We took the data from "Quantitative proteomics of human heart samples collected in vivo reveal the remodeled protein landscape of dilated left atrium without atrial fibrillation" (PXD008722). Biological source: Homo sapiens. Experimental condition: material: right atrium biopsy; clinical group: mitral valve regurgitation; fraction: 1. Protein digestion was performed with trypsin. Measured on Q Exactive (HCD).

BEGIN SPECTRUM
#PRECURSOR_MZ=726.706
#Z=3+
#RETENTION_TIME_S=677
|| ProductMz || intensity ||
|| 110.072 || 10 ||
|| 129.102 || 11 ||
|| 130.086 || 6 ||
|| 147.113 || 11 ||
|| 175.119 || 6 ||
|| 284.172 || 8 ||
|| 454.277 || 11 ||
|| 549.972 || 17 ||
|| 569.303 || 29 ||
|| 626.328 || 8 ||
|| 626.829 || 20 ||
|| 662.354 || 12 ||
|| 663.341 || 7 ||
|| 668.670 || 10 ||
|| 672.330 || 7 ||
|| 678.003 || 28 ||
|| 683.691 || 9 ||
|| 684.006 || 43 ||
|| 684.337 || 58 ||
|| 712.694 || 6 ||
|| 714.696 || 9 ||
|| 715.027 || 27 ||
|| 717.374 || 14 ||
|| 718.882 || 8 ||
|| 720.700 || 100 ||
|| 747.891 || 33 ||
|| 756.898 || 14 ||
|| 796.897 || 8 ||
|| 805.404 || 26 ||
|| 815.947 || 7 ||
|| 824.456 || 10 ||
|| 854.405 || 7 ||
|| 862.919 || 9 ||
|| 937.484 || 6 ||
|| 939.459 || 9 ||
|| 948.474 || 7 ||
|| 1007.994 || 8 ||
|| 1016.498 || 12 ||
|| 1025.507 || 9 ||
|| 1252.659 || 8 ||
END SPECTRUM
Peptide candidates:
  ESAGADTRPTVRPRN[+0.9840]DVAHK - very likely
Mods: deamidation on N15
Calculated monoisotopic mass: 2177.0937 Da
Residues whose order the peaks leave open: S2-D6, T7-R12, P13-R14, V17-A18
Assignments: H immonium (110.072) | y1-18 (129.102) | y1-17 (130.086) | y1 (147.113) | y2 (284.172) | y4 (454.277) | y5 (569.303) | y19^3+ (683.691) | y6 (684.337) | precursor-18^3+ (720.700) | b14^2+ (747.891) | b15-17^2+ (796.897) | b15^2+ (805.404) | y14-17^2+ (815.947) | y14^2+ (824.456) | b16-17^2+ (854.405) | b16^2+ (862.919) | y8 (937.484) | b18-17^2+ (939.459) | b19-17^2+ (1007.994) | b19^2+ (1016.498)